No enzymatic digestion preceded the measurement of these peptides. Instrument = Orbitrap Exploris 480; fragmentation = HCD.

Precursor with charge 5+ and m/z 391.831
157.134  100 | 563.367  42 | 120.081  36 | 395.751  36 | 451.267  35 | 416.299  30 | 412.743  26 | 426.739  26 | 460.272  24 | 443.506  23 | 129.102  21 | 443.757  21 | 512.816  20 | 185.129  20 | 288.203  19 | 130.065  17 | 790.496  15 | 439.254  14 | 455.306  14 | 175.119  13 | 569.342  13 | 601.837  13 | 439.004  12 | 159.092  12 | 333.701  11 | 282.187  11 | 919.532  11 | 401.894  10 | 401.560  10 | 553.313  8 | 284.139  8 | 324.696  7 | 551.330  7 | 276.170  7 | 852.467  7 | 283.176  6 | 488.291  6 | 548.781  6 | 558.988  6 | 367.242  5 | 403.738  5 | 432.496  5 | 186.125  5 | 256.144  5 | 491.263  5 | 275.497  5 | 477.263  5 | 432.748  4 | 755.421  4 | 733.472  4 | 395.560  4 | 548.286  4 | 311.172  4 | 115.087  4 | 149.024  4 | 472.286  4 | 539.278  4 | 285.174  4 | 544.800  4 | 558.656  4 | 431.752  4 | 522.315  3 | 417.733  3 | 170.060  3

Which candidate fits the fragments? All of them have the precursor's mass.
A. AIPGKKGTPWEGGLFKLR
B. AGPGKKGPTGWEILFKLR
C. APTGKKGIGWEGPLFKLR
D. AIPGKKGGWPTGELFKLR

Candidate A: AIPGKKGTPWEGGLFKLR. Looking at matched b and y ions, we get 16 for A, 5 for B, 8 for C and 7 for D.

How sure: secure, 99%
Assignments: imm(F) at 120.081, a2 at 157.134, imm(W) at 159.092, y1 at 175.119, b2 at 185.129, GK internal at 186.125, PW-CO internal at 256.144, FK internal at 276.170, y4++ at 282.187, PGK internal at 283.176, PW internal at 284.139, y2 at 288.203, y6++ at 367.242, y7++ at 395.751, y10+++ at 401.560, y10+++ isotope at 401.894, y3 at 416.299, y8-H2O++ at 451.267, y8++ at 460.272, y9-NH3++ at 544.800, y9++ at 553.313, y15+++ at 558.656, y15+++ isotope at 558.988, y4 at 563.367, PGKKGT internal at 569.342, y10++ at 601.837, y6 at 733.472, y7 at 790.496, y8 at 919.532